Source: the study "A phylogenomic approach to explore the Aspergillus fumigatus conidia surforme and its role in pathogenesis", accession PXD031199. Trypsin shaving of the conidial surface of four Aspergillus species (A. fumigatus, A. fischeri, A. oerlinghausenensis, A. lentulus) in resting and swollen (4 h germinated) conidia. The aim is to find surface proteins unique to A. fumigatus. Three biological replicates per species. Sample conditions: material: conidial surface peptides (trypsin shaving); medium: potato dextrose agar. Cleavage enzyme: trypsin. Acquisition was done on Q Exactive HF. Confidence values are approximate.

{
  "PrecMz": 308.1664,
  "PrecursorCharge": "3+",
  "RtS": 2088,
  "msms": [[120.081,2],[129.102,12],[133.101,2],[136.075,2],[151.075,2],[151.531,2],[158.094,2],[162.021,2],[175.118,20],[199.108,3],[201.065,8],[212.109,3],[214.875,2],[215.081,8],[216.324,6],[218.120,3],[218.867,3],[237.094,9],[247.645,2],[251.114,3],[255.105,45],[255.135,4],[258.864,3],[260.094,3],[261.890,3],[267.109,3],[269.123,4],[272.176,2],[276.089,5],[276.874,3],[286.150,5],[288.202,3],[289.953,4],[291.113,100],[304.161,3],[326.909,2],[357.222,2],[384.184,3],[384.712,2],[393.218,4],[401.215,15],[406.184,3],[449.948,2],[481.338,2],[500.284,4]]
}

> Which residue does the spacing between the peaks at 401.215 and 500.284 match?
The interval measures 99.069 and matches valine (V), residue mass 99.068.

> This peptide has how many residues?
Peptide length = 7 residues.

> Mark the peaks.
175.118 = y1, 401.215 = y3, 286.150 = y2-H2O, 393.218 = y6(2+), 500.284 = y4, 304.161 = y2, 267.109 = b2, 406.184 = b3-NH3, 212.109 = b3(2+), 384.184 = y3-NH3, 158.094 = y1-NH3

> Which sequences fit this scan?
{"HERVPER": "99%"}

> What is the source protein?
Catalase R (catR, P55303, Aspergillus niger), residues 96 to 102; the same sequence is also encoded elsewhere (other genes: 12).

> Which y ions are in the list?
y1, y2, y3, y4 and y6.